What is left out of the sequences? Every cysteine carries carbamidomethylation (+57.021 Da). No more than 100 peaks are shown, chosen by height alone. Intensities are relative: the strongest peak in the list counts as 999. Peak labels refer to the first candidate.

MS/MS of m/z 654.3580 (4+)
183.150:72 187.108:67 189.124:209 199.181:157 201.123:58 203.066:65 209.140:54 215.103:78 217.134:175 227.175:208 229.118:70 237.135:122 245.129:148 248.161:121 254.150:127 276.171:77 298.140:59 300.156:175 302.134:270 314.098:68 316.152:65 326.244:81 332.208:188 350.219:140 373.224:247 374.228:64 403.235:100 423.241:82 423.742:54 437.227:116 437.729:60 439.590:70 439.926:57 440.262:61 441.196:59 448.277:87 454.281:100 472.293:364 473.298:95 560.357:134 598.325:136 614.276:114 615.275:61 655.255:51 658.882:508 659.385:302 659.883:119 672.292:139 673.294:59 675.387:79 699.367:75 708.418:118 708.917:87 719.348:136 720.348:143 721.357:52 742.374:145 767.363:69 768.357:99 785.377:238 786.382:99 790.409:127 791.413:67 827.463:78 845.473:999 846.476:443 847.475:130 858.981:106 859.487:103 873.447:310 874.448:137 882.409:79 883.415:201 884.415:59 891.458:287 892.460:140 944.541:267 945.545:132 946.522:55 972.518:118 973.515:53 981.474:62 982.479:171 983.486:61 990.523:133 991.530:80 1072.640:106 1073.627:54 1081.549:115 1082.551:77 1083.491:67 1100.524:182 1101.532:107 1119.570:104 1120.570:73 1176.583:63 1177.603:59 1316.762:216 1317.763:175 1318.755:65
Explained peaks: 845.473: y8, 658.882: y12^2, 846.476: y8+i, 472.293: internal-VPFK, 659.385: y12^2+i, 302.134: internal-SDV, 944.541: y9, 373.224: internal-PFK, 785.377: b7, 1316.762: y12, 1100.524: b10, 300.156: internal-EGL, 1317.763: y12+i, 672.292: b6, 598.325: internal-PGKDTV, 945.545: y9+i, 847.475: y8+2i, 254.150: internal-VPG, 248.161: y2, 659.883: y12^2+2i, 708.418: y13^2, 1101.532: b10+i, 1072.640: y10, 858.981: y16^2, 859.487: y16^2+i, 768.357: b7-NH3, 786.382: b7+i, 473.298: internal-VPFK+i, 708.917: y13^2+i, 448.277: y4, 423.241: y8^2, 827.463: y8-H2O, 439.590: y12^3, 767.363: b7-H2O, 1083.491: b10-NH3, 316.152: internal-LSD, 374.228: internal-PFK+i, 440.262: y12^3+2i, 298.140: internal-LSD-H2O, 673.294: b6+i, 439.926: y12^3+i, 423.742: y8^2+i
First choice: [Carbamyl]-KAQDEGLLSDVVPFKVPGKDTVTK (firm, 99%)
Modifications: carbamylation on the N-terminus | Monoisotopic mass: 2613.4014 Da | Precursor error: +0.6 ppm | Bonds covered: 11 of 23 | Source protein: Trifunctional enzyme subunit beta, mitochondrial (HADHB, P55084) | Residues: 254-277 | Protein's organism: Homo sapiens | Stretches of unproven order: K1-G6, S9-D10, P13-F14, P17-D20, T21-V22, T23-K24

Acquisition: The sample was obtained from Homo sapiens. Recorded for this sample: material: lung tissue; clinical group: lung squamous cell carcinoma tumor; method: label-free LC-MS/MS, Q Exactive, basic reversed-phase fractionation; fraction: bRPLC fraction 05. enzyme=trypsin. For these spectra the fragmentation method was HCD.